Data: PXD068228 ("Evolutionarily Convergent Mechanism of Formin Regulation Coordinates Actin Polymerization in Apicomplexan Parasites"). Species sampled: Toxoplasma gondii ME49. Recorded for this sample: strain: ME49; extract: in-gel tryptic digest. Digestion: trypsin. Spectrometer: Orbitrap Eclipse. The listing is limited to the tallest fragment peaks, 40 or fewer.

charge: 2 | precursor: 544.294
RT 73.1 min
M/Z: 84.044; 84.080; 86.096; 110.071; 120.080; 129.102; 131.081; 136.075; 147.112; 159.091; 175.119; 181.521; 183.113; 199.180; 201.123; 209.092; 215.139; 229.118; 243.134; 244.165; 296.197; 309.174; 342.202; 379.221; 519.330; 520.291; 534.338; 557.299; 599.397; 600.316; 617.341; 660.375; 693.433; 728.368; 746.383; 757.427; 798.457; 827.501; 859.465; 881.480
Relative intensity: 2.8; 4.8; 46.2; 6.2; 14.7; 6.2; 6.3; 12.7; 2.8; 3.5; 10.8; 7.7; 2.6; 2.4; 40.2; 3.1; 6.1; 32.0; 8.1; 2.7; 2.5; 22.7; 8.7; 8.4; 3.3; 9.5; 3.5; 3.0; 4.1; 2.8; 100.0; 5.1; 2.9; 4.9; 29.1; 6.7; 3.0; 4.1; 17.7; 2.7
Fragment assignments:
y1 +R: 175.119
y4 +PFT: 520.291
y5 +P: 617.341
y5^2+: 309.174
y6 +E: 746.383
y7 +I: 859.465
b2 +DL: 229.118
b3 +I: 342.202
y5-NH3: 600.316
y6-H2O: 728.368
a2: 201.123
int IE-CO: 215.139
int IE: 243.134
E-H2O immonium: 84.044
L/I immonium: 86.096
F immonium: 120.080
Sequences that fit:
1. DLIEPPFTR (prob. 0.99)
PTMs: none | Theoretical neutral mass: 1086.5710 Da | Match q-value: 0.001 | Source protein: Fms-interacting protein (TGME49_229750, S8GB77) | Measured neutral mass: 1086.573 Da | Order taken from the database: D1-L2, P6-T8